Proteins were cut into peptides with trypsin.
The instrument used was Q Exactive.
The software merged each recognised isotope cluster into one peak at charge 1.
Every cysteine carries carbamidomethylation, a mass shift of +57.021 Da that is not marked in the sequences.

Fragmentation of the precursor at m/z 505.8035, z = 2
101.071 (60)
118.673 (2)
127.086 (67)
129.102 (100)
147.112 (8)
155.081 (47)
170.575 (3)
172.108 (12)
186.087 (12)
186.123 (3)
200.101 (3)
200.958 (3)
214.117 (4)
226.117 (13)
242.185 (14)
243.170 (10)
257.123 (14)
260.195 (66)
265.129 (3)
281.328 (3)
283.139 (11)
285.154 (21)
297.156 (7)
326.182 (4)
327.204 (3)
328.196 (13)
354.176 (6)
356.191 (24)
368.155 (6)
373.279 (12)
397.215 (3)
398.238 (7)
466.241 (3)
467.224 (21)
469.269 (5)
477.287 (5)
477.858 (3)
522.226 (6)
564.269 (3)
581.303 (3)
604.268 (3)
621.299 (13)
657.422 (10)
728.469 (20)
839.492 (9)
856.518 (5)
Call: GPQAANVIKL (0.99)
Share of listed intensity explained: 73%; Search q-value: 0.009; Observed mass: 1009.592 Da; Order not shown by the fragments: A5-V7, K9-L10
Marked peaks:
immonium Q: 101.071
a2: 127.086
b2: 155.081
QA-28 internal: 172.108
AN internal: 186.087
NV-28 internal: 186.123
QA internal: 200.101
NV internal: 214.117
PQ internal: 226.117
y2-18: 242.185
y2-17: 243.170
AAN internal: 257.123
y2: 260.195
b3-18: 265.129
b3: 283.139
ANV internal: 285.154
PQA internal: 297.156
a4: 326.182
NVI internal: 327.204
b4: 354.176
AANV internal: 356.191
y3: 373.279
ANVI internal: 398.238
y9(2+): 477.287
b6-17: 522.226
PQAANV internal: 581.303
b7-17: 621.299
y6: 657.422
y7: 728.469
y8-17: 839.492
y8: 856.518